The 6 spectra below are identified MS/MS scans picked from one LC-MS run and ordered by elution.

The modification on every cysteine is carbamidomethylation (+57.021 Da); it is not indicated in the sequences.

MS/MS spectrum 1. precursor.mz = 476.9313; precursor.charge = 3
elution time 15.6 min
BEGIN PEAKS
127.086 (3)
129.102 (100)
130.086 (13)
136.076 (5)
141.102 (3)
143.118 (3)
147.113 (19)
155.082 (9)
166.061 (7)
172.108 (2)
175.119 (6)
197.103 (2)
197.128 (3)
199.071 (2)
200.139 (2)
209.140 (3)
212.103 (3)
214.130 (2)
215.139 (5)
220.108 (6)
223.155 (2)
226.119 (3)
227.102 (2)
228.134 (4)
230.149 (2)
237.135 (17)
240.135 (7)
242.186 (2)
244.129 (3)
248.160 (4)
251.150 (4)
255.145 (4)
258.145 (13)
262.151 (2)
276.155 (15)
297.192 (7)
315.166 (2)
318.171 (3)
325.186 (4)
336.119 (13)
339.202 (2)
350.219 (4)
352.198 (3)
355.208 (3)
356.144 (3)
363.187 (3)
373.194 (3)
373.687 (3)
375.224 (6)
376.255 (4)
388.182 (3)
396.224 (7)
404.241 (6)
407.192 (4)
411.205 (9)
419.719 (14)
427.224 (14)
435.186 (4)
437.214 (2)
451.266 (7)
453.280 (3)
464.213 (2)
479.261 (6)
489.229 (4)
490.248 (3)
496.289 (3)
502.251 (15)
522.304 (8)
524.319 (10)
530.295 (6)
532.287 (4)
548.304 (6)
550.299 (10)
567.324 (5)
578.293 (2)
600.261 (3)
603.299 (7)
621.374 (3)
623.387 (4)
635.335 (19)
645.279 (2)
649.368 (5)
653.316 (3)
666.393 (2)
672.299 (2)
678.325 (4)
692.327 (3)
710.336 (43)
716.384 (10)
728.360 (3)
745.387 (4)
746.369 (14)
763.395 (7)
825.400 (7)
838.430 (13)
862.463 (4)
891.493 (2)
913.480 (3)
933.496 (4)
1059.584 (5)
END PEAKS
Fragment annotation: 147.113 is y1, 248.160 is y2, 376.255 is y3, 548.304 is y5, 635.335 is y6, 318.171 is y6^2, 763.395 is y7, 862.463 is y8, 933.496 is y9, 172.108 is b1, 496.289 is b5, 567.324 is b6, 666.393 is b7, 129.102 is y1-H2O, 130.086 is y1-NH3, 230.149 is y2-H2O, 530.295 is y5-H2O, 745.387 is y7-H2O, 746.369 is y7-NH3, 373.194 is y7-H2O^2, 373.687 is y7-NH3^2, 212.103 is b2-NH3, 155.082 is b3-NH3^2, 479.261 is b5-NH3, 240.135 is b5-NH3^2, 550.299 is b6-NH3, 649.368 is b7-NH3, 325.186 is b7-NH3^2, 315.166 is internal-VQS, 339.202 is internal-PGLA, 388.182 is internal-SGDK
Best hit: [Carbamyl]-KGPGLAVQSGDKTK [99%]

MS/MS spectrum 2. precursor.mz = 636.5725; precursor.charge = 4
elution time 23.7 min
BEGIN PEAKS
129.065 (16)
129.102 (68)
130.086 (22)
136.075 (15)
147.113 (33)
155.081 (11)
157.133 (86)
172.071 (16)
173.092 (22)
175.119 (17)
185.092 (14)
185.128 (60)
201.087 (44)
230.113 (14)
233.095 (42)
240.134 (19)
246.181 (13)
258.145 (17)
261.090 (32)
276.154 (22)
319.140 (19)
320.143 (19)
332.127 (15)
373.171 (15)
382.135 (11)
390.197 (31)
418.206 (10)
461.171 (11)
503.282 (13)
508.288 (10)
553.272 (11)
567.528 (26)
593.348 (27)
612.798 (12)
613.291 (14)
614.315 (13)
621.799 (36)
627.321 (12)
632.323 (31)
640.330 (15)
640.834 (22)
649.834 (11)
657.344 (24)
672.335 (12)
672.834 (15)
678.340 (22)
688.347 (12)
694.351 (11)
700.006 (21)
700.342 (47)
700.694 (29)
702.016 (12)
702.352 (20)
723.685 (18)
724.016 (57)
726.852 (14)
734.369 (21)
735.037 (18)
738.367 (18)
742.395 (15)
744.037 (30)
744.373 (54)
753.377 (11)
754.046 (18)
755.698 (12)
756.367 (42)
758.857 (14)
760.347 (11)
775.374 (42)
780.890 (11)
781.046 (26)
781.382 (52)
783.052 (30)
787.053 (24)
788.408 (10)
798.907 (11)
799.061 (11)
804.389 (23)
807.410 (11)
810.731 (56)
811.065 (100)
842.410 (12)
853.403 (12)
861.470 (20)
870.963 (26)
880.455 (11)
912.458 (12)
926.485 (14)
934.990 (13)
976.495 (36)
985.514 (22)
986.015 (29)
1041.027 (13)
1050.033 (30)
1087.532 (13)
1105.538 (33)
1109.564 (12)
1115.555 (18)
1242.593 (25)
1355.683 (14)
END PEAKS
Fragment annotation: 147.113 is y1, 276.154 is y2, 390.197 is y3, 503.282 is y4, 632.323 is y5, 861.470 is y7, 976.495 is y8, 1105.538 is y9, 553.272 is y9^2, 1242.593 is y10, 621.799 is y10^2, 1355.683 is y11, 678.340 is y11^2, 742.395 is y12^2, 870.963 is y14^2, 934.990 is y15^2, 985.514 is y16^2, 657.344 is y16^3, 1050.033 is y17^2, 1115.555 is y18^2, 744.037 is y18^3, 787.053 is y19^3, 810.731 is y20^3, 185.128 is b2, 129.102 is y1-H2O, 130.086 is y1-NH3, 258.145 is y2-H2O, 373.171 is y3-NH3, 614.315 is y5-H2O, 1087.532 is y9-H2O, 612.798 is y10-H2O^2, 613.291 is y10-NH3^2, 926.485 is y15-NH3^2, 1041.027 is y17-H2O^2, 157.133 is a2, 332.127 is internal-AEM, 382.135 is internal-HED, 461.171 is internal-AEME, 508.288 is internal-EKIH, 744.373 is y18^3 13C, 811.065 is y20^3 13C, 986.015 is y16^2 13C
Best hit: IAEMETQKEKIHEDTKEINEK [99%]

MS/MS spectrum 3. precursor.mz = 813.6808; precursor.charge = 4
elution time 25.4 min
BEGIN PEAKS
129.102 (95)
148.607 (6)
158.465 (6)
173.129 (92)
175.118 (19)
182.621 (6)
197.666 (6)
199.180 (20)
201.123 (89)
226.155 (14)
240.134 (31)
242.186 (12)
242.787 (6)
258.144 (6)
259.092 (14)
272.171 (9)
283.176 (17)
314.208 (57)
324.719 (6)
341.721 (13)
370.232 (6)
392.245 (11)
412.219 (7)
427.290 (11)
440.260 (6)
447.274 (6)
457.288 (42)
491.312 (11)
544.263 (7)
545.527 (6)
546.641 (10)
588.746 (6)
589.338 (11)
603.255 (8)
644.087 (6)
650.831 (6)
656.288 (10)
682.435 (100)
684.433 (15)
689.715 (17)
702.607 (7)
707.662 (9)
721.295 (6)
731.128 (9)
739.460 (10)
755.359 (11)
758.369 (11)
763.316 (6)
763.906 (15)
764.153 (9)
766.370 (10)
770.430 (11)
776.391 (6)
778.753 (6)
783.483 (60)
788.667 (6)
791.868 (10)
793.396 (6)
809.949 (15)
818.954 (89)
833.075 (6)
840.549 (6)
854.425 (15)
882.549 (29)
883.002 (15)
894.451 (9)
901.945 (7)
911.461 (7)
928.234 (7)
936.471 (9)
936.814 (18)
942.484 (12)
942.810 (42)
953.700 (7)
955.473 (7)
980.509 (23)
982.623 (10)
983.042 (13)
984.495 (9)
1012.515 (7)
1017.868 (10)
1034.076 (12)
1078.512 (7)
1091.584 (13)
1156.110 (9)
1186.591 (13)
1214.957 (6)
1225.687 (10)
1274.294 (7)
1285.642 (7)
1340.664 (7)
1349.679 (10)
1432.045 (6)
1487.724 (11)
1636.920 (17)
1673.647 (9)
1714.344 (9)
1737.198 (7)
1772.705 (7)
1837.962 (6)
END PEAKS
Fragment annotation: 175.118 is y1, 457.288 is y4, 682.435 is y6, 341.721 is y6^2, 783.483 is y7, 392.245 is y7^2, 882.549 is y8, 491.312 is y9^2, 1225.687 is y11, 770.430 is y14^2, 1636.920 is y15, 818.954 is y15^2, 883.002 is y16^2, 983.042 is y18^2, 942.484 is y25^3, 1017.868 is y27^3, 201.123 is b2, 314.208 is b3, 427.290 is b4, 684.433 is b6, 1186.591 is b10, 1487.724 is b13, 1285.642 is b23^2, 440.260 is y4-NH3, 809.949 is y15-H2O^2, 1340.664 is b12-H2O, 173.129 is a2, 226.155 is internal-KP, 240.134 is internal-KE-H2O, 242.186 is internal-IK, 258.144 is internal-KE, 259.092 is internal-EE, 283.176 is internal-KPG, 412.219 is internal-EKPG, 656.288 is internal-PGKEED
Best hit: TVIIKEEEEDTAEKPGKEEDVVTPKPGKR [99%]

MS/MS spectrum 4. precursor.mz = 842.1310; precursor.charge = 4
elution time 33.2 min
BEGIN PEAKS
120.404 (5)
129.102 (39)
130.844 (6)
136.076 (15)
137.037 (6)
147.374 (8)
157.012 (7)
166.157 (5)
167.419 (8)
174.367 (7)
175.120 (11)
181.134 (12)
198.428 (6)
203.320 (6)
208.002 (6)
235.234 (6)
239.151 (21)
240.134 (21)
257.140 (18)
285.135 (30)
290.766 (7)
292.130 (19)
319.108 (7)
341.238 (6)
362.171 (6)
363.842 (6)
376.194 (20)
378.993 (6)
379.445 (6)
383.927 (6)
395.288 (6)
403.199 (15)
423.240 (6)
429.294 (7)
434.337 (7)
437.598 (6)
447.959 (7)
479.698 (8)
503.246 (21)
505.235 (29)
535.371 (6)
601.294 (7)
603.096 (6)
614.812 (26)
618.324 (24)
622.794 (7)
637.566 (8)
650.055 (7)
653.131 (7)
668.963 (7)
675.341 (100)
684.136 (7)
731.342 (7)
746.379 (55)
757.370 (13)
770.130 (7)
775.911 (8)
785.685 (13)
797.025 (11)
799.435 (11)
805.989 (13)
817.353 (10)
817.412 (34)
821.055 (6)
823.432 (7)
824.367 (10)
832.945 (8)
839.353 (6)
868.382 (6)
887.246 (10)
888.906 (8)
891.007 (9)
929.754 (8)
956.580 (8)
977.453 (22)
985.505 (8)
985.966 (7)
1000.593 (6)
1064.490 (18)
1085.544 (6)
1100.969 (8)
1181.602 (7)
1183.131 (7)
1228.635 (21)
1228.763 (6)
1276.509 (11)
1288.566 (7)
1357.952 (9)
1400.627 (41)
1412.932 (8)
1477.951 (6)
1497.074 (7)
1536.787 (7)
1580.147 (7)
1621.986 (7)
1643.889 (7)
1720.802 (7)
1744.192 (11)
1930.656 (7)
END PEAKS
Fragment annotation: 175.120 is y1, 376.194 is y3, 505.235 is y4, 618.324 is y5, 675.341 is y6, 746.379 is y7, 817.412 is y8, 977.453 is y9, 1064.490 is y10, 1288.566 is y22^2, 797.025 is b19^3, 601.294 is y5-NH3, 1100.969 is y19-NH3^2, 1400.627 is y24-H2O^2, 239.151 is b2-H2O, 240.134 is b2-NH3, 403.199 is b3-NH3, 319.108 is internal-SCA, 136.076 is Y immonium
Best hit: QKYQELTQECDEKKSQYDSCAAGLESNR [90%]

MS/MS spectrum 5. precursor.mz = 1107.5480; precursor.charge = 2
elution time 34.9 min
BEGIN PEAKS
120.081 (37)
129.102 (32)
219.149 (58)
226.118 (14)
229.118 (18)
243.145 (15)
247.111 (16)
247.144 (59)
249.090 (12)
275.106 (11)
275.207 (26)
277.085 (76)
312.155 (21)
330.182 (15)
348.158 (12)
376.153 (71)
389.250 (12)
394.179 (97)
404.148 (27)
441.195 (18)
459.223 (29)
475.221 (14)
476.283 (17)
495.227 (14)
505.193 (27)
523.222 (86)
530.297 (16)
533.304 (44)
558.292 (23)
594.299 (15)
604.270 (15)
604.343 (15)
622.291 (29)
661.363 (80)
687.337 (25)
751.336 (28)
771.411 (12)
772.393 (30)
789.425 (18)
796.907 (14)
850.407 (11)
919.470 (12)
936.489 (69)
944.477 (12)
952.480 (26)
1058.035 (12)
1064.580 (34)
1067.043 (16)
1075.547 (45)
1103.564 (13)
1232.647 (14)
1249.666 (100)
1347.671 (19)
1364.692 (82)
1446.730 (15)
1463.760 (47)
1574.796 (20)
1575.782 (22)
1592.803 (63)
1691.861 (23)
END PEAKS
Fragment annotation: 275.207 is y2, 389.250 is y3, 476.283 is y4, 533.304 is y5, 604.343 is y6, 661.363 is y7, 789.425 is y8, 936.489 is y9, 1064.580 is y10, 1249.666 is y12, 1364.692 is y13, 1463.760 is y14, 1592.803 is y15, 796.907 is y15^2, 1691.861 is y16, 247.144 is b2, 394.179 is b3, 523.222 is b4, 622.291 is b5, 751.336 is b6, 850.407 is b7, 129.102 is y1-H2O, 771.411 is y8-H2O, 772.393 is y8-NH3, 919.470 is y9-NH3, 1232.647 is y12-NH3, 1347.671 is y13-NH3, 1446.730 is y14-NH3, 1574.796 is y15-H2O, 1575.782 is y15-NH3, 330.182 is b3-CH4SO, 459.223 is b4-CH4SO, 558.292 is b5-CH4SO, 687.337 is b6-CH4SO, 219.149 is a2, 495.227 is a4, 594.299 is a5, 1075.547 is p-CH4SO^2, 229.118 is internal-EV, 243.145 is internal-NK, 247.111 is internal-VM[Oxidation], 249.090 is internal-M[Oxidation]E-CO, 277.085 is internal-M[Oxidation]E, 376.153 is internal-VM[Oxidation]E, 475.221 is internal-VM[Oxidation]EV, 505.193 is internal-M[Oxidation]EVE, 120.081 is F immonium
Best hit: FVM[Oxidation]EVEVDGQKFQGAGSNKK [99%]

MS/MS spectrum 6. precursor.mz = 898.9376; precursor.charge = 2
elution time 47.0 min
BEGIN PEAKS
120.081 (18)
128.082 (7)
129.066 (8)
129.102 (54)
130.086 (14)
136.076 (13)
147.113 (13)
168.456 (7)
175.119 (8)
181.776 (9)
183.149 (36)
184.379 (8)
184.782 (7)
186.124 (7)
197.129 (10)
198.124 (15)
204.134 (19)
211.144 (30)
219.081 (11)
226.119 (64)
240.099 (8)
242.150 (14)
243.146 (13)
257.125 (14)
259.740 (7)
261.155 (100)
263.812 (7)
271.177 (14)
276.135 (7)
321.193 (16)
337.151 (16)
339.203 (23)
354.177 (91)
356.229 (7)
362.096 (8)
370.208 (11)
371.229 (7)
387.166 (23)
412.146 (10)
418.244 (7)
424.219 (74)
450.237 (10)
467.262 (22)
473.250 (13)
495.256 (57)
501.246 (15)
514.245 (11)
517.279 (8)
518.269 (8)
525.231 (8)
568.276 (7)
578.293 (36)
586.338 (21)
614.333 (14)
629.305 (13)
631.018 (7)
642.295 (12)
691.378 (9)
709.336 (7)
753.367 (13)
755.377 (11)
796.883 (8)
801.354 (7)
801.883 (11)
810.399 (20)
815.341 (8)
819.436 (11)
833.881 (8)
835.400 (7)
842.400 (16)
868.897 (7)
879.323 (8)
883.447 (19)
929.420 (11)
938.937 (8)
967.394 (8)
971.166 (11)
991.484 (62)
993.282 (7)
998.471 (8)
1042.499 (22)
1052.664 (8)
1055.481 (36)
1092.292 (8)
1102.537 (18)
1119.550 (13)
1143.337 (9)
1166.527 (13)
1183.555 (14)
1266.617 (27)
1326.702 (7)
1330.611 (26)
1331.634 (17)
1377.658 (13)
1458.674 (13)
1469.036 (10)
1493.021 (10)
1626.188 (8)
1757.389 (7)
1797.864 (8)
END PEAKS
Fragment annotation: 147.113 is y1, 204.134 is y2, 261.155 is y3, 424.219 is y4, 495.256 is y5, 642.295 is y6, 755.377 is y7, 883.447 is y8, 998.471 is y9, 1055.481 is y10, 1183.555 is y11, 1330.611 is y12, 1458.674 is y13, 842.400 is y15^2, 211.144 is b2, 339.203 is b3, 467.262 is b4, 614.333 is b5, 1042.499 is b9, 129.102 is y1-H2O, 130.086 is y1-NH3, 186.124 is y2-H2O, 243.146 is y3-H2O, 578.293 is y6-CH4SO, 691.378 is y7-CH4SO, 819.436 is y8-CH4SO, 991.484 is y10-CH4SO, 1119.550 is y11-CH4SO, 1166.527 is y11-NH3, 1266.617 is y12-CH4SO, 810.399 is y15-CH4SO^2, 833.881 is y15-NH3^2, 321.193 is b3-H2O, 450.237 is b4-NH3, 183.149 is a2, 586.338 is a5, 354.177 is internal-PQQ, 501.246 is internal-PQQF, 629.305 is internal-PQQFQ, 120.081 is F immonium, 136.076 is Y immonium
Best hit: LPQQFQGDQLM[Oxidation]AYGGK [99%]

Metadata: Sample: Homo sapiens. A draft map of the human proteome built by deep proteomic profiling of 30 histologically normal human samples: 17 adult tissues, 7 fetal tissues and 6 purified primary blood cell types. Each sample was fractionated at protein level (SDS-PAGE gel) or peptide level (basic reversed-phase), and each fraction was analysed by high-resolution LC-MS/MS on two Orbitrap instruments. Recorded for this sample: clinical group: histologically normal; time: fetal; material: ovary; extract: basic reversed-phase peptide fractionation; method: basic reversed-phase fractionation, LTQ Orbitrap Elite; fraction: 22. The protease here was trypsin. Which fragmentation method? HCD.